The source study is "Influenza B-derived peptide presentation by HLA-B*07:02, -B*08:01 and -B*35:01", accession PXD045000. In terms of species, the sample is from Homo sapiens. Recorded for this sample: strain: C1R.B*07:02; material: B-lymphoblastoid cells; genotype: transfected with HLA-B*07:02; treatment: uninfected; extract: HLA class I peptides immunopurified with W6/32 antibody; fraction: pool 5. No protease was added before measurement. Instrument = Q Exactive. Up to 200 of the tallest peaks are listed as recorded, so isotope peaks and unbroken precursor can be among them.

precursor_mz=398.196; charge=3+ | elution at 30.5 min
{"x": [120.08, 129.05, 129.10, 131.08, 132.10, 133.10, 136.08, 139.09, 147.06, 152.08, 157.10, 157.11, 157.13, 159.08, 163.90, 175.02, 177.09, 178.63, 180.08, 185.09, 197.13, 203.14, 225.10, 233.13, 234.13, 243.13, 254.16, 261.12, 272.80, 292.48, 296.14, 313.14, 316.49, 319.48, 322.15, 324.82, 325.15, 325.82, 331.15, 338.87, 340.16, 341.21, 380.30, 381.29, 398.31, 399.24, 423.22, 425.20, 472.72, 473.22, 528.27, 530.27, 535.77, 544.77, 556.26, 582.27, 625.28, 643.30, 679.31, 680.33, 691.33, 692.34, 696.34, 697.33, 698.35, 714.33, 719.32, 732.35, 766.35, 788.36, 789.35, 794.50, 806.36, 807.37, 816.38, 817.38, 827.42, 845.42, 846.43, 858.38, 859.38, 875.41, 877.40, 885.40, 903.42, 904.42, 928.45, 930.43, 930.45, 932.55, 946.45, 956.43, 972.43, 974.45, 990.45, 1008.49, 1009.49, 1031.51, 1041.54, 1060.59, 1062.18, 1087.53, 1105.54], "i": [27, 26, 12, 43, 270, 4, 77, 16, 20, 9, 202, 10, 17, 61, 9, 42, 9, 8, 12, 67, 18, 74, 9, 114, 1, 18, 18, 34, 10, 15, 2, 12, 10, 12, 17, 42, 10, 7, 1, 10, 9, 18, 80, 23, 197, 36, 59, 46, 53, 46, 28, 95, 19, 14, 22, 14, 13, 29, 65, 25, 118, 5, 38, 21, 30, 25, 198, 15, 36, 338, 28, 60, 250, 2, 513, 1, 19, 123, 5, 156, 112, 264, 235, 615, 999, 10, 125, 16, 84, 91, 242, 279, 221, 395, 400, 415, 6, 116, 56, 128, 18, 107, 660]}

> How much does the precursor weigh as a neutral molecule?
1191.566 Da, from (m/z − 1.00728) × 3.

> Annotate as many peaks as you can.
  132.10 y1 +L
  203.14 y2 +A
  698.35 y6
  845.42 y7 +F
  423.22 y7++
  1008.49 y8 +Y
  1105.54 y9 +P
  185.09 b2 +SP
  766.35 b6
  903.42 b7 +H
  990.45 b8 +S
  827.42 y7-H2O
  1087.53 y9-H2O
  885.40 b7-H2O
  972.43 b8-H2O
  157.10 a2
  875.41 a7
  131.08 internal SA-CO
  159.08 internal SA
  225.10 internal HS
  233.13 internal PY-CO
  261.12 internal PY
  556.26 internal FRDH
  582.27 internal YFRD
  679.31 internal PYFRD
  816.38 internal PYFRDH
  120.08 imm. F
  136.08 imm. Y
  133.10 y1 M+1
  234.13 internal PY-CO M+1
  817.38 internal PYFRDH M+1
  846.43 y7 M+1
  904.42 b7 M+1
  1009.49 y8 M+1

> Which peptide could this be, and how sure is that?
- SPYFRDHSAL: 0.99

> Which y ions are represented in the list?
y1, y2, y6, y7, y8 and y9.

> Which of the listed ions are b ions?
b2, b6, b7 and b8.

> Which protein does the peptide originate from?
Zinc finger and BTB domain-containing protein 34 (ZBTB34, Q8NCN2), residues 54 to 63.

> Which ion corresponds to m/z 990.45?
The signal at m/z 990.45 is annotated b8: the first 8 residues (SPYFRDHS), charge 1+.